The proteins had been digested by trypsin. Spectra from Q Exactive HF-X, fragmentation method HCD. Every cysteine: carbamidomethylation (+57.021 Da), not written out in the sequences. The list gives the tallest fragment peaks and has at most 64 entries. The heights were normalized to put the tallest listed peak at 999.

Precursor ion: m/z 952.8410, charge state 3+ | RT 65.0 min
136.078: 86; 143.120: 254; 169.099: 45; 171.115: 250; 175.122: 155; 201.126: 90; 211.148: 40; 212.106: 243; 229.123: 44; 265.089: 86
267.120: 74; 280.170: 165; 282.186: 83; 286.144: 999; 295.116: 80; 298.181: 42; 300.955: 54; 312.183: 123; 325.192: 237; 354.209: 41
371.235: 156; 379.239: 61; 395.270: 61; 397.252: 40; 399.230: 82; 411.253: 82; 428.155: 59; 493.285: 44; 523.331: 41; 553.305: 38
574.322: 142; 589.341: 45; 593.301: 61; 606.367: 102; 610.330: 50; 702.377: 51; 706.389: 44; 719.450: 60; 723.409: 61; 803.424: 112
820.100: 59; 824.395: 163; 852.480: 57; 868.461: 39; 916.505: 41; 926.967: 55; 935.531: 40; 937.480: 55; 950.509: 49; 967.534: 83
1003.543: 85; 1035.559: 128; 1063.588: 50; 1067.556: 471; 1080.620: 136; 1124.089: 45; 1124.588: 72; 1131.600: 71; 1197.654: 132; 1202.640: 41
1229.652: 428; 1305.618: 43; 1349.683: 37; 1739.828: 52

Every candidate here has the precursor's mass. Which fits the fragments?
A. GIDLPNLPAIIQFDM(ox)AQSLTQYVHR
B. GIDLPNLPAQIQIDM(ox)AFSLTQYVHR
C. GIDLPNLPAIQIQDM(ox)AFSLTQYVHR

Candidate A. Totals of matched b and y ions: 20 for A, 15 for B and 16 for C.

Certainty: almost certain
Annotation: Imm-Y (136.078); a2+ (143.120); int PA (169.099); b2+ (171.115); y1+ (175.122); int SL (201.126); int LP (211.148); int PN (212.106); int ID (229.123); int LPA (282.186); b3+ (286.144); y2+ (312.183); int LPN (325.192); a4+ (371.235); int LPAI (395.270); b4+ (399.230); y3+ (411.253); int PNLPA (493.285); int PAIIQ (523.331); y4+ (574.322); b6-NH3+ (593.301); int PNLPAI (606.367); b6+ (610.330); y5+ (702.377); b7-NH3+ (706.389); b7+ (723.409); y6+ (803.424); y7+ (916.505); y15++ (926.967); y8+ (1003.543); y18-CH4SO++ (1035.559); y18++ (1067.556); y19++ (1124.089); y19++ isotope (1124.588); y9+ (1131.600); y21-CH4SO++ (1197.654); y10+ (1202.640); y21++ (1229.652); y11+ (1349.683); y14+ (1739.828)